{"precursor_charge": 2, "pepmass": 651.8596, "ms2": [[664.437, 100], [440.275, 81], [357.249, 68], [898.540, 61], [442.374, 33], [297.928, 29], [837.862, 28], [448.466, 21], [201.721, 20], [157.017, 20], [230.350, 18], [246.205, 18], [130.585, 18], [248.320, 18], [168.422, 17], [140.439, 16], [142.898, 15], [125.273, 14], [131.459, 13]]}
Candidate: GSLM[+15.9949]FSPPLPLK
Confidence in the match: 0.90
Calculated mass: 1301.7053 Da
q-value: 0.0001
Residues whose order the peaks leave open: G1-M4, F5-S6, P7-L9, P10-K12
Fragment assignments: 357.249 y3, 664.437 y6, 898.540 y8

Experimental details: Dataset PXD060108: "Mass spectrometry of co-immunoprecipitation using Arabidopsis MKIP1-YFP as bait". Taxon: Arabidopsis thaliana. Co-immunoprecipitation with anti-YFP beads coupled to shotgun proteomics was used to identify proteins bound to the plastid protein MKIP1 in Arabidopsis lines expressing MKIP1-YFP, with untransformed wild-type (Col-0) plants as controls. Three independent experiments with multiple replicate plants were analysed separately. Sample conditions: strain: Col-0; extract: anti-YFP co-immunoprecipitate. Proteins were cut into peptides with trypsin. Spectra were acquired on Q Exactive. Processing: isotope clusters collapsed and converted to charge 1; other peaks left as measured.